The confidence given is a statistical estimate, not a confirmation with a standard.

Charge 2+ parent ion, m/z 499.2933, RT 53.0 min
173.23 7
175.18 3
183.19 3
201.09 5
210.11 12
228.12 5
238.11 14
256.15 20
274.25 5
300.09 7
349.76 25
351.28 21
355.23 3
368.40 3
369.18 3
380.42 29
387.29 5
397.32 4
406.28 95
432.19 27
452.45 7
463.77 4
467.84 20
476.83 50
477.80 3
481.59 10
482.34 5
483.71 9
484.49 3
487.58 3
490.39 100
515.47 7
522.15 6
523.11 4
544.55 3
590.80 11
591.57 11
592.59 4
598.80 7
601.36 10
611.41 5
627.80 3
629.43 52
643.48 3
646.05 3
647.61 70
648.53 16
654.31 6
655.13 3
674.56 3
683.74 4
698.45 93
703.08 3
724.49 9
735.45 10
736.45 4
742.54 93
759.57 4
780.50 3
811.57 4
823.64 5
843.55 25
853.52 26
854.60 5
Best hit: [Carbamidomethyl]-PTINQLVR
Match confidence: 80%
Other possibilities: none of these - 20%
Observed mass: 996.572 Da
Fragment matches:
175.18: y_1+
228.12: a_2+
238.11: b_2-H2O+
256.15: b_2+
274.25: y_2+
351.28: b_3-H2O+
387.29: y_3+
490.39: prec-H2O++
515.47: y_4+
611.41: b_5+
629.43: y_5+
724.49: b_6+
742.54: y_6+
823.64: b_7+
843.55: y_7+

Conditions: The sample was obtained from Staphylococcus aureus subsp. aureus str. Newman. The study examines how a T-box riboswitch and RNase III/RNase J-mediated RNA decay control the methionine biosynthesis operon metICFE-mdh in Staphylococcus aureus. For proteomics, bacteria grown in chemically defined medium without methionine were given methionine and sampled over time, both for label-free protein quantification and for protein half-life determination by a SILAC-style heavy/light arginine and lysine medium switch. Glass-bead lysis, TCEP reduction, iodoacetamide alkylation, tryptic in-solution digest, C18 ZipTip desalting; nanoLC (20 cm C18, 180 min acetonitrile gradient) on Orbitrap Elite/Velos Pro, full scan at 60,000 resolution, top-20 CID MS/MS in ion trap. Sample details: strain: Newman; material: cells; medium: chemically defined medium without methionine; treatment: methionine addition after methionine deprivation; dose: 10 mM methionine; time: 60 min after methionine addition; method: Orbitrap Elite, label-free. For digestion, trypsin was used. Fragmentation mode: CID. Fragment masses are of low resolution, good to about 0.5 m/z.